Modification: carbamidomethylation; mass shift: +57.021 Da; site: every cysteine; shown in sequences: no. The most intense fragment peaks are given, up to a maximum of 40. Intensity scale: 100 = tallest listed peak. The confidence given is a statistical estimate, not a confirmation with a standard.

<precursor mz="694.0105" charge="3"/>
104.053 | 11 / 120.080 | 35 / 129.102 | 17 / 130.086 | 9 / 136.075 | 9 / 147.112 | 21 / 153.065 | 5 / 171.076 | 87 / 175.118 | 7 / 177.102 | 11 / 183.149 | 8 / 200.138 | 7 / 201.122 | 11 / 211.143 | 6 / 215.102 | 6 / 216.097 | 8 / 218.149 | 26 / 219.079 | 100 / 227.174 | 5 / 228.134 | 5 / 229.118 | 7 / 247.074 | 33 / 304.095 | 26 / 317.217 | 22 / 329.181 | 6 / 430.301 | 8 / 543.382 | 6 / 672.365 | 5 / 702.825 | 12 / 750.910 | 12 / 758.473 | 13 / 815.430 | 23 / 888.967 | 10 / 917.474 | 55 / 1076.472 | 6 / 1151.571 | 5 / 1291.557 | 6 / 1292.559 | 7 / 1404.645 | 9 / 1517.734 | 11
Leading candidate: DMGFEDDRGWLSQLIVAK
Estimated probability: 99%
Molecular formula: C92H142N24O29S
Error: +0.1 ppm
Intensity explained: 69%
Neutral mass: 2079.010 Da
Residues whose order the peaks leave open: D1-M2, D6-L11, S12-Q13
Matched peaks: {"219.079": "a2+", "917.474": "y16++", "120.080": "immonium F", "247.074": "b2+", "218.149": "y2+", "304.095": "b3+", "815.430": "y14++", "317.217": "y3+", "147.112": "y1+", "129.102": "y1-H2O+", "758.473": "y7+", "750.910": "y13++", "104.053": "immonium M", "201.122": "y2-NH3+", "888.967": "y15++", "130.086": "y1-NH3+", "430.301": "y4+", "216.097": "int SQ", "200.138": "y2-H2O+", "543.382": "y5+", "329.181": "int LSQ", "227.174": "int LI"}

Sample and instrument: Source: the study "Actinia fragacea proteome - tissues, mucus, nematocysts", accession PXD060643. The analysed material came from Actinia fragacea. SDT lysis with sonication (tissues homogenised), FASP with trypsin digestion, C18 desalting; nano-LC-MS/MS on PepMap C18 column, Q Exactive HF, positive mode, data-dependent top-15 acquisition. Recorded for this sample: extract: SDT buffer protein extract, trypsin digest. Peptides were generated by digestion with trypsin. These spectra were measured on Q Exactive HF.